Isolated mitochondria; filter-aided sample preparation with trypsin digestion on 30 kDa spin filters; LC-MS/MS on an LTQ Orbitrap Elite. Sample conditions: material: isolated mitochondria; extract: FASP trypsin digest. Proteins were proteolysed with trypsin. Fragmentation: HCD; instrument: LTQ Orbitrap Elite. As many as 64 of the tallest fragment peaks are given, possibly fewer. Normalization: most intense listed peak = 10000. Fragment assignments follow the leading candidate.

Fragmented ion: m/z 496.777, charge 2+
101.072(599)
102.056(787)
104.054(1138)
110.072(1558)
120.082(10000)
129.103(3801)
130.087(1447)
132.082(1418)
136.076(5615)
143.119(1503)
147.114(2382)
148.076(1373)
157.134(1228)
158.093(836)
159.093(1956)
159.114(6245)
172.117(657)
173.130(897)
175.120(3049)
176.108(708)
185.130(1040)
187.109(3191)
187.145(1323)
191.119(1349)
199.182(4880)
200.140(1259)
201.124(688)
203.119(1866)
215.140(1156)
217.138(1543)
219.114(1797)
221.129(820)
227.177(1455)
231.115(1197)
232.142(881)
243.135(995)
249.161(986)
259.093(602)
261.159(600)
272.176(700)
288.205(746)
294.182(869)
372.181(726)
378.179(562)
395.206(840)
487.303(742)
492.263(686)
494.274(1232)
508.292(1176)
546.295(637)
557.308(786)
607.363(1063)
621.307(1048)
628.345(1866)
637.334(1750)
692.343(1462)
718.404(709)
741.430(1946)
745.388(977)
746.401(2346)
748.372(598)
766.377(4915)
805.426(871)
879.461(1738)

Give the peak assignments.
ion	m/z
y1 +R	175.120
y2 +G	232.142
y3 +Y	395.206
y4 +L	508.292
y5 +E	637.334
y6 +E	766.377
y7 +L	879.461
b2 +IL	227.177
y1-17	158.093
y3-17	378.179
y6-18	748.372
a2	199.182
internal-LEE	372.181
E immonium	102.056
Y immonium	136.076

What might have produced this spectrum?
ILEELYGR
ID confidence: 99%

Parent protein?
V-type proton ATPase subunit B (VMA2, Q59PT0), residues 480 to 487.

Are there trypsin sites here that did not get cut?
No.

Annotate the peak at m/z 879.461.
For m/z 879.461, the assignment is y7: the last 7 residues (LEELYGR), charge 1+.

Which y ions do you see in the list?
y1, y2, y3, y4, y5, y6 and y7.